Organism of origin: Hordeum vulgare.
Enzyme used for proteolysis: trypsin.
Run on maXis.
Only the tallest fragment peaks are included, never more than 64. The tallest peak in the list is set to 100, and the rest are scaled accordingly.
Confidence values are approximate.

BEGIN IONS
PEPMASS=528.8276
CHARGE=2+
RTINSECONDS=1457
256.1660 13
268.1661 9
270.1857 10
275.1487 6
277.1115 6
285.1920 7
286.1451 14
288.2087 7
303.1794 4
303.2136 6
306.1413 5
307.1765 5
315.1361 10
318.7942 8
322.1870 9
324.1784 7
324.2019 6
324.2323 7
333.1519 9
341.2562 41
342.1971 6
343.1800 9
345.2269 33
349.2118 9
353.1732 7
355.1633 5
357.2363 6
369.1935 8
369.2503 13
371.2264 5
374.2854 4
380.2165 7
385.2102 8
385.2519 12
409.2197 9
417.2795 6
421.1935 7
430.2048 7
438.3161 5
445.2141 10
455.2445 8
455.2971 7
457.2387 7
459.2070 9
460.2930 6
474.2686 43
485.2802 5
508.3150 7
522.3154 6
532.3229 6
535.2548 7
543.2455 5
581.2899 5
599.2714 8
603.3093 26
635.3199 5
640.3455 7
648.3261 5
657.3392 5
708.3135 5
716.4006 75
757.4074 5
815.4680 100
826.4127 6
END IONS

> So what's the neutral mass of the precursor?
M = (m/z − 1.00728) × 2 = 1055.641 Da.

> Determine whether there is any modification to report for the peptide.
Nope.

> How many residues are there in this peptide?
Residues: 9.

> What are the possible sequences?
* LKVLEEGLR - confident, 99%

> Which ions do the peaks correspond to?
  288.2087 y2
  324.2323 b3-NH3
  341.2562 b3
  345.2269 y3
  457.2387 y4-NH3
  474.2686 y4
  603.3093 y5
  716.4006 y6
  815.4680 y7

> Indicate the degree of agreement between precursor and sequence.
With a calculated m/z of 528.8242, the error comes to +6.4 ppm.